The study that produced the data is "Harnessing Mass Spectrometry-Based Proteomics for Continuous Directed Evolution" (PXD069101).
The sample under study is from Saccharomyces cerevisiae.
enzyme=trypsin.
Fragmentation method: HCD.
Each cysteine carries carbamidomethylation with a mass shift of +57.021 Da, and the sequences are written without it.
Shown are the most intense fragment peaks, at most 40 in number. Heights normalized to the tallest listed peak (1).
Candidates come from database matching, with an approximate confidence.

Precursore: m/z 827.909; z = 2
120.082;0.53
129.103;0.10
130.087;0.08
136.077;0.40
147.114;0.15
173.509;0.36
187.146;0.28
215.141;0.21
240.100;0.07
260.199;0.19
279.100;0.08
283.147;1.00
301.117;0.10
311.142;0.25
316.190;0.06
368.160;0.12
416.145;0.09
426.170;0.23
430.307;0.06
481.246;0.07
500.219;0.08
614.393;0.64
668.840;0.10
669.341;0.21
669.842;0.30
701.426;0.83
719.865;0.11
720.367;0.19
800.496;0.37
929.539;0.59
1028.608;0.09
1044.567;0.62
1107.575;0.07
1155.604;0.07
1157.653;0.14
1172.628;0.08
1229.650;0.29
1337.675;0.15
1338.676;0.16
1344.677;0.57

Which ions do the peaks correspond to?
147.114 = y1 +K | 260.199 = y2 +L | 430.307 = y4 +GL | 614.393 = y6 +PS | 701.426 = y7 +S | 800.496 = y8 +V | 929.539 = y9 +E | 1044.567 = y10 +D | 1172.628 = y11 +Q | 1229.650 = y12 +G | 1344.677 = y13 +D | 311.142 = b2 +FY | 426.170 = b3 +D | 129.103 = y1-H2O | 130.087 = y1-NH3 | 1155.604 = y11-NH3 | 283.147 = a2 | 279.100 = internal-YD | 301.117 = internal-DGQ | 416.145 = internal-DGQD | 120.082 = imm. F | 136.077 = imm. Y

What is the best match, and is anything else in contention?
{"FYDGQDEVSPSGLLK": "99%"}